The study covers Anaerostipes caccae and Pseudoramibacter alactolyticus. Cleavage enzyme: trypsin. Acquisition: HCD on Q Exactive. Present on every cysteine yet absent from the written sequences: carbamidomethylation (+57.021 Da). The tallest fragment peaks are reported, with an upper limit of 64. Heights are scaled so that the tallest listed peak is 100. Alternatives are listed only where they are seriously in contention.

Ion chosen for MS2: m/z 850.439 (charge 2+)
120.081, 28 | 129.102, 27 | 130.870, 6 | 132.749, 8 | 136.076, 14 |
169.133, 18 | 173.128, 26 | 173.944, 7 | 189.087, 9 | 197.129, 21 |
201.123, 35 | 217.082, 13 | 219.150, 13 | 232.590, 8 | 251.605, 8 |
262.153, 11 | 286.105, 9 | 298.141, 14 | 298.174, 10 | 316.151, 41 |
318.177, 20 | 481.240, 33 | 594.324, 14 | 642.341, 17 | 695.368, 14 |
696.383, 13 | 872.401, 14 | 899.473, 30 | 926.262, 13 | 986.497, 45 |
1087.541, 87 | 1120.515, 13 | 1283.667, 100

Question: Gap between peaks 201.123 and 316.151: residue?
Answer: The residue mass of aspartate (D) is 115.027, which matches the gap of 115.028.

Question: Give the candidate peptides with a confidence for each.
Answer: LSDTPVTSGFTIYGGGK
Posterior probability: 90%

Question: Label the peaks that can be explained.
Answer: [(120.081, "imm. F"), (129.102, "y1-H2O"), (136.076, "imm. Y"), (169.133, "PV-CO internal"), (173.128, "a2"), (189.087, "TS internal"), (197.129, "PV internal"), (201.123, "b2"), (217.082, "DT internal"), (298.141, "b3-H2O"), (298.174, "TPV internal"), (316.151, "b3"), (318.177, "y4"), (481.240, "y5"), (594.324, "y6"), (642.341, "y13++"), (695.368, "y7"), (986.497, "y10"), (1087.541, "y11"), (1283.667, "y13")]

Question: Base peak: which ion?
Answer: m/z 1283.667 is y13: the last 13 residues (PVTSGFTIYGGGK), charge 1+.

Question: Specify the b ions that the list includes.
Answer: b2 and b3.

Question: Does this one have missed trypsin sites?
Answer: Missed cleavages: none.